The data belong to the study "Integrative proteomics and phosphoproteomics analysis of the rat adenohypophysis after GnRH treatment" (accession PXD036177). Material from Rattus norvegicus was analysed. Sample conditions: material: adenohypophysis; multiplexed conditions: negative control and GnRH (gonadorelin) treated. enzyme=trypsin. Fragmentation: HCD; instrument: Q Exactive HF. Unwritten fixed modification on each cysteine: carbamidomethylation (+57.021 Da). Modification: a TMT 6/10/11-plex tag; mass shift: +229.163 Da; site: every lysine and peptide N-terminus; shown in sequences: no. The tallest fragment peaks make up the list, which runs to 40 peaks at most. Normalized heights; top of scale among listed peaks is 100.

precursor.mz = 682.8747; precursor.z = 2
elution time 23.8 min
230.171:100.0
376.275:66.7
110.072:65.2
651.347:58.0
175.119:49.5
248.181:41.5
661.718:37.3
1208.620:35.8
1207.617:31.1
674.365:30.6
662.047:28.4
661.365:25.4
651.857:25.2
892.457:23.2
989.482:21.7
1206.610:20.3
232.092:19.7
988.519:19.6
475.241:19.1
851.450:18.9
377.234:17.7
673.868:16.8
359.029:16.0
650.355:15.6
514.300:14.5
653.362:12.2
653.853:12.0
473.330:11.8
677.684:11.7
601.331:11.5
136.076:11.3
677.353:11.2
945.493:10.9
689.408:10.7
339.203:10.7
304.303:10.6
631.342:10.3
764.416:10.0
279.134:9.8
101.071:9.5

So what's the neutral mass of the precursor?
Taking the proton mass 1.00728 off the m/z and then multiplying by 2 gives 1363.735 Da.

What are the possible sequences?
FHSLCDK
Estimated probability: 90%

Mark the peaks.
110.072: imm. H, 230.171: intact tag, 376.275: y1+, 377.234: b1+, 514.300: b2+, 601.331: b3+, 673.868: parent-H2O++, 674.365: parent-NH3++, 764.416: y4+, 851.450: y5+, 988.519: y6+, 989.482: b6+

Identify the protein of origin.
Thioredoxin (Txn, P11232), residues 42 to 48 (shared; other genes: 1).

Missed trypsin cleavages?
No missed sites.

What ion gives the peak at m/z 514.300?
The peak at m/z 514.300 is assigned to b2+, which represents the first 2 residues (FH), charge 1+.

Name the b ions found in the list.
b1, b2, b3 and b6.